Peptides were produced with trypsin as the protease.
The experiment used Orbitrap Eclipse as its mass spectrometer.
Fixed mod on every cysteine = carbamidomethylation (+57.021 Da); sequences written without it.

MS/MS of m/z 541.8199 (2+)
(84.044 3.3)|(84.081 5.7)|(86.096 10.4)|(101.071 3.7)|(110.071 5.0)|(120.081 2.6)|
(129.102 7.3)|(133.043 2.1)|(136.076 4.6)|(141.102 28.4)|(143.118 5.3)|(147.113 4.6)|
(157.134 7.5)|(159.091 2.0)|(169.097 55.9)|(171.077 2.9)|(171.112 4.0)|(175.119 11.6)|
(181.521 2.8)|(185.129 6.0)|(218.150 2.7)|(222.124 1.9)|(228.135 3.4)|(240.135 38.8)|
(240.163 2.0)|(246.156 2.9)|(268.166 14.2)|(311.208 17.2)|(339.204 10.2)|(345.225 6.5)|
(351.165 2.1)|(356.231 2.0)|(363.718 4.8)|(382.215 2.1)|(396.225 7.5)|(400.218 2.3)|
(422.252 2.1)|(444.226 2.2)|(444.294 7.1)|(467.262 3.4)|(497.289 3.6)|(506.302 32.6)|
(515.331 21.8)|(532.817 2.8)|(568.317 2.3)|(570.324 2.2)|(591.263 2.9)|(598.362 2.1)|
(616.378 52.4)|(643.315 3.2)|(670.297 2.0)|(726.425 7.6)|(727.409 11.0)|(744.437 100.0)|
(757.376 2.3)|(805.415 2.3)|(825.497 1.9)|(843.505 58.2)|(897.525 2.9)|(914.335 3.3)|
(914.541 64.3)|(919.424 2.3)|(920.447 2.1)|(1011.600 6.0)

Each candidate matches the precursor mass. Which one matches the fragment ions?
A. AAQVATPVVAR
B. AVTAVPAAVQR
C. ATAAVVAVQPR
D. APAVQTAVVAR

D, i.e. APAVQTAVVAR. b and y ions with a match: 6 for A, 4 for B, 3 for C and 16 for D.

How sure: secure
Ions assigned:
- 744.437: y7
- 914.541: y9
- 843.505: y8
- 169.097: b2
- 616.378: y6
- 240.135: b3
- 506.302: y10++
- 141.102: a2
- 515.331: y5
- 311.208: a4
- 268.166: int PAV
- 175.119: y1
- 727.409: y7-NH3
- 339.204: b4
- 726.425: y7-H2O
- 396.225: int PAVQ
- 444.294: y4
- 345.225: y3
- 1011.600: y10
- 143.118: int AV-CO
- 363.718: y7-H2O++
- 171.112: int AV
- 101.071: imm. Q
- 228.135: int VQ
- 467.262: b5
- 84.044: imm. Q-NH3
- 897.525: y9-NH3
- 246.156: y2
- 532.817: precursor-H2O++
- 400.218: int AVQT
- 422.252: y8++
- 222.124: b3-H2O
- 825.497: y8-H2O